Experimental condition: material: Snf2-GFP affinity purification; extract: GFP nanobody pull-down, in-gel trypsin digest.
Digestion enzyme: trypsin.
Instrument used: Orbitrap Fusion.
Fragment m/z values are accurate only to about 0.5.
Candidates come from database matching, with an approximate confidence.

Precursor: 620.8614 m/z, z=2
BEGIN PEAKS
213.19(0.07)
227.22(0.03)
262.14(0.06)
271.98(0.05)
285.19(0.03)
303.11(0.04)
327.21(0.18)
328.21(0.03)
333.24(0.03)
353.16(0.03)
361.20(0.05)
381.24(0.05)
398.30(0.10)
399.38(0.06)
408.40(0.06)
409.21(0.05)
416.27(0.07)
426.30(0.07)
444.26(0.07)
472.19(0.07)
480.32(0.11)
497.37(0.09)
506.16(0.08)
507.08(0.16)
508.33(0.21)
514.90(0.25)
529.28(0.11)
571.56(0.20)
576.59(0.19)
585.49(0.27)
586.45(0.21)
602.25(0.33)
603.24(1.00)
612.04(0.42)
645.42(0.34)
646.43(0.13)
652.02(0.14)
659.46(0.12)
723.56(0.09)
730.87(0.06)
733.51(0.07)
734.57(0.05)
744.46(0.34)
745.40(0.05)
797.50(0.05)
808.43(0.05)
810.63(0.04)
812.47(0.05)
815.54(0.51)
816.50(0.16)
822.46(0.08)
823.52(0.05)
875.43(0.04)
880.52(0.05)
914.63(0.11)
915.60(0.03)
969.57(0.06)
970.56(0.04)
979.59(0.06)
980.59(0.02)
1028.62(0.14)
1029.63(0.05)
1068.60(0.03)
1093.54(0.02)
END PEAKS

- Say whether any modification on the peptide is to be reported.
  No.

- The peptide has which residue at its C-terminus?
  Residue: arginine (R).

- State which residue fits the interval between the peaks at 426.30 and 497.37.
  Gap: 71.07 | Match: alanine (A) | Residue mass: 71.04

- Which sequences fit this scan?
  VLNVAVHFVSR - confident

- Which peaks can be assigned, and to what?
  y2+ at 262.14, y3+ at 361.20, y4+ at 508.33, y5+ at 645.42, y6+ at 744.46, y7+ at 815.54, y8+ at 914.63, y9+ at 1028.62, y9++ at 514.90, y10++ at 571.56, b2+ at 213.19, b3+ at 327.21, b4+ at 426.30, b5+ at 497.37, b7+ at 733.51, b8+ at 880.52, b9+ at 979.59, y7-H2O+ at 797.50, b5-NH3+ at 480.32, a4+ at 398.30, precursor-H2O++ at 612.04, y5+ isotope at 646.43, y6+ isotope at 745.40, y7+ isotope at 816.50, y8+ isotope at 915.60, b9+ isotope at 980.59, y9+ isotope at 1029.63

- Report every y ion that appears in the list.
  y2, y3, y4, y5, y6, y7, y8, y9 and y10.

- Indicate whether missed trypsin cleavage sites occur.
  Missed sites: 0.

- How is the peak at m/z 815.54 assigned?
  The peak at m/z 815.54 belongs to y7+, i.e. the last 7 residues (AVHFVSR), charge 1+.

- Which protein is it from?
  Transcription factor PDR1 (PDR1, P12383), residues 493 to 503.